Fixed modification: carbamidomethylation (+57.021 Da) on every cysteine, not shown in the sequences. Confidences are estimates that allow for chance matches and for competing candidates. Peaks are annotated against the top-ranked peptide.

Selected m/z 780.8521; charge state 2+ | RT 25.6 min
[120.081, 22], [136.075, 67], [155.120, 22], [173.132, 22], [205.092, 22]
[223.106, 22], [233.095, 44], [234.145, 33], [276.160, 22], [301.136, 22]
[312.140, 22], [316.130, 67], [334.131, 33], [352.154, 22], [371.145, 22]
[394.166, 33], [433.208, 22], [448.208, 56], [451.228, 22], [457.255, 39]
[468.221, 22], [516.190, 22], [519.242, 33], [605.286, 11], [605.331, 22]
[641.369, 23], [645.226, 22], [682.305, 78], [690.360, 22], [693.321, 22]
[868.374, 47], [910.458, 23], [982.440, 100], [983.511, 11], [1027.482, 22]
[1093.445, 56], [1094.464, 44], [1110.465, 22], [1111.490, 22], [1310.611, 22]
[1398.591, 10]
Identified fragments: 276.160 [y2], 448.208 [y4], 519.242 [y5], 682.305 [y6], 868.374 [y7], 982.440 [y8], 1110.465 [y9], 605.286 [y10++], 1310.611 [y11], 352.154 [b3], 451.228 [b4], 693.321 [b6], 1093.445 [y9-NH3], 233.095 [b2-H2O], 433.208 [b4-H2O], 223.106 [a2], 136.075 [imm. Y]
Sequences that fit:
1. YSTVQNWYAGDEK (confident, 99%)
Mods: none; Elemental formula: C70H97N17O24; Mass error: +0.3 ppm; Intensity explained: 52%; Bond coverage: 9 of 12; Protein's organism: Cicer arietinum; Order taken from the database: Y1-S2, G10-D11, E12-K13

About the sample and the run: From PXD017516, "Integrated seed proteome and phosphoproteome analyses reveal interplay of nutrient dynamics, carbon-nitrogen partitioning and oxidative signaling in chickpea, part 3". The sample under study is from Cicer arietinum. The proteins were cleaved with trypsin. Instrument = TripleTOF 6600.